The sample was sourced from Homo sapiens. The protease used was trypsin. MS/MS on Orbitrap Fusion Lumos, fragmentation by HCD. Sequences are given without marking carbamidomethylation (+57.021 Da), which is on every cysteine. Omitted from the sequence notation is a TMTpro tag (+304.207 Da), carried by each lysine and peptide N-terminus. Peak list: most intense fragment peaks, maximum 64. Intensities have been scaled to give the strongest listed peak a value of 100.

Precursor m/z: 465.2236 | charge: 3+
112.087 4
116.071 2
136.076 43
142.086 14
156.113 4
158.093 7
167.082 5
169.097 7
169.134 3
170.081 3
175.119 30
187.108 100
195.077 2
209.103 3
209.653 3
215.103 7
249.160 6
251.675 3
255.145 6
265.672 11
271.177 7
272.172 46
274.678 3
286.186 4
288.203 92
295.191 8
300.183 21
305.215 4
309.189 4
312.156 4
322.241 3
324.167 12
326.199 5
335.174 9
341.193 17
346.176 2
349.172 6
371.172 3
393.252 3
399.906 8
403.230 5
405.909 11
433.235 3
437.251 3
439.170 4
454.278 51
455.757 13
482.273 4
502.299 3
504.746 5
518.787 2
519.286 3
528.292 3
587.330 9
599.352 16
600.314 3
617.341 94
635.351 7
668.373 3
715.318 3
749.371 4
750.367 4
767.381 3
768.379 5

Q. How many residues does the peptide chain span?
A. A total of 8 residues.

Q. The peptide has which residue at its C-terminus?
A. R = arginine.

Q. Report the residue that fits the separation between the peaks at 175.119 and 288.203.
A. The peaks are 113.084 apart, matching leucine or isoleucine (L/I) with residue mass 113.084.

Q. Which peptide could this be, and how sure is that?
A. S[Phospho]RS[Phospho]PVDLR
ID confidence: 99%

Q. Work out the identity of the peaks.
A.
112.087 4 imm. R-NH3
116.071 2 ?
136.076 43 ?
142.086 14 ?
156.113 4 ?
158.093 7 y1-NH3
167.082 5 ?
169.097 7 ?
169.134 3 ?
170.081 3 ?
175.119 30 y1
187.108 100 ?
195.077 2 ?
209.103 3 ?
209.653 3 ?
215.103 7 ?
249.160 6 ?
251.675 3 ?
255.145 6 ?
265.672 11 b2-H3PO4++
271.177 7 y2-NH3
272.172 46 ?
274.678 3 ?
286.186 4 ?
288.203 92 y2
295.191 8 ?
300.183 21 y5++
305.215 4 tag ion
309.189 4 ?
312.156 4 int PVD
322.241 3 ?
324.167 12 ?
326.199 5 ?
335.174 9 ?
341.193 17 ?
346.176 2 ?
349.172 6 b3-H3PO4++
371.172 3 ?
393.252 3 ?
399.906 8 ?
403.230 5 y3
405.909 11 ?
433.235 3 ?
437.251 3 ?
439.170 4 ?
454.278 51 ?
455.757 13 ?
482.273 4 ?
502.299 3 y4
504.746 5 b6-H3PO4++
518.787 2 ?
519.286 3 ?
528.292 3 ?
587.330 9 ?
599.352 16 y5
600.314 3 a2
617.341 94 ?
635.351 7 ?
668.373 3 y6-H3PO4
715.318 3 ?
749.371 4 ?
750.367 4 ?
767.381 3 ?
768.379 5 ?

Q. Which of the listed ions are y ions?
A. y1, y2, y3, y4 and y5.

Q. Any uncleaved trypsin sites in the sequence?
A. Yes; the enzyme missed 1, after R2.